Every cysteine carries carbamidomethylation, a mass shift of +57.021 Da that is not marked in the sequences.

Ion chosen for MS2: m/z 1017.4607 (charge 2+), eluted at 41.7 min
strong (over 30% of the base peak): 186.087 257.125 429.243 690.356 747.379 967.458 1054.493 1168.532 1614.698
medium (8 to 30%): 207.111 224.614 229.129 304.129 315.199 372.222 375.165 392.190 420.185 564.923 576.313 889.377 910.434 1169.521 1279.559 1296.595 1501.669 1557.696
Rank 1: GGAAYGGGFQNSGYGGGFGGPAK - 0.99
PTMs: none
Molecular formula: C90H124N26O29
Theoretical neutral mass: 2032.9028 Da
Mass error: +2.0 ppm
Cleavages seen: 15 of 22
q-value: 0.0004
Protein match: CCHC-type domain-containing protein (SMACR_05554, A0A8S8ZZ80)
Protein positions: 101-123
Taxon: Sordaria macrospora
Measured neutral mass: 2032.907 Da
Order taken from the database: G1-A3, G7-F9, P21-K23
Fragment assignments:
| m/z | ion |
|---|---|
| 315.199 | y3 +PAK |
| 372.222 | y4 +G |
| 429.243 | y5 +G |
| 576.313 | y6 +F |
| 690.356 | y8 +GG |
| 747.379 | y9 +G |
| 910.434 | y10 +Y |
| 967.458 | y11 +G |
| 1054.493 | y12 +S |
| 1168.532 | y13 +N |
| 1296.595 | y14 +Q |
| 1557.696 | y17 +GGF |
| 1614.698 | y18 +G |
| 186.087 | b3 +GGA |
| 257.125 | b4 +A |
| 420.185 | b5 +Y |
| 1279.559 | y14-17 |
| 229.129 | a4 |
| 392.190 | a5 |

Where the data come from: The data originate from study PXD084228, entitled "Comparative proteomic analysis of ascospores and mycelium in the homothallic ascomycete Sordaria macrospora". Material from Sordaria macrospora was analysed. Recorded for this sample: genotype: wild type; medium: SWG medium. Protease: trypsin. Instrument: Q Exactive HF, HCD.